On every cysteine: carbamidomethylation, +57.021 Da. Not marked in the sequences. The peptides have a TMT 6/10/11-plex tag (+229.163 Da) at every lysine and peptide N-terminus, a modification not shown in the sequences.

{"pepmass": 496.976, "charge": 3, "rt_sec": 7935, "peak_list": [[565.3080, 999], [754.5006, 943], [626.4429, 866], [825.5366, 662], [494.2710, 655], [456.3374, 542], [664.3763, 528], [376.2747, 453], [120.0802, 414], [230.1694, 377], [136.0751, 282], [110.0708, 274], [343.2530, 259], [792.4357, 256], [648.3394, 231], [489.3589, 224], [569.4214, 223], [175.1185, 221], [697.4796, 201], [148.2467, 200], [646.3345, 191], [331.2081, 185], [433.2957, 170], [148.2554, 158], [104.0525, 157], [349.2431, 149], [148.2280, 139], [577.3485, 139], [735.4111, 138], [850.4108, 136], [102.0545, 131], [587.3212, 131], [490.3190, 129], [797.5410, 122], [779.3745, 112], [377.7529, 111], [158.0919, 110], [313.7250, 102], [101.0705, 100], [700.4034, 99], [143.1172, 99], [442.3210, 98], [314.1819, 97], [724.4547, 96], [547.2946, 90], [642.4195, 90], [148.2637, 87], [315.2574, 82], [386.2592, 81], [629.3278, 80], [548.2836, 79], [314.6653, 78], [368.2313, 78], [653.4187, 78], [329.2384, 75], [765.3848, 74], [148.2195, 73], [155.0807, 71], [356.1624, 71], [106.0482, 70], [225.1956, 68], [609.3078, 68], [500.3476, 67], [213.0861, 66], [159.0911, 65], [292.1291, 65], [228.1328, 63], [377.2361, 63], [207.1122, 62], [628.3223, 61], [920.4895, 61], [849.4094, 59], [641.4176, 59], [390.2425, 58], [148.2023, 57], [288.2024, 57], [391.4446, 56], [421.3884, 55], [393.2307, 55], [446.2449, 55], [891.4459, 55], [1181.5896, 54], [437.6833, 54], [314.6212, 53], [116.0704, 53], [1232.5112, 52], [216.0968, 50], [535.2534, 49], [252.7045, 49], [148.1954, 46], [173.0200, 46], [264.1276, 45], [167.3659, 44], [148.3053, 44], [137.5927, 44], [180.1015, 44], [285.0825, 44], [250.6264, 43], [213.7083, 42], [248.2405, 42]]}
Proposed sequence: LLLGAGAVAYGVR
Posterior probability: 0.99
Modifications: only the fixed ones
Chemical formula: C66[13C]4H118N17[15N]O17
Share of listed intensity explained: 52%
Backbone bonds with an ion: 11 of 12
Protein match: Prohibitin (PHB2, A0ABI7YQ03)
Marked peaks: 565.31 y5, 754.50 b6, 626.44 b4, 825.54 b7, 494.27 y4, 456.34 b2, 664.38 y6, 230.17 cleaved tag, 136.08 imm(Y), 343.25 b1, 792.44 y8, 569.42 b3, 175.12 y1, 697.48 b5, 331.21 y3, 735.41 y7, 797.54 a7, 158.09 y1-NH3, 314.18 y3-NH3, 315.26 a1, 548.28 y5-NH3, 292.13 internal AYG, 228.13 internal GAV, 920.49 y10

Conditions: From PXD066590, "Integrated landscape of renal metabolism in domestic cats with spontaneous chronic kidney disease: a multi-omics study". The material is from Felis catus. Conditions of this sample: material: kidney cortex. Digestion of the proteins employed trypsin. Spectrometer: Orbitrap Fusion Lumos.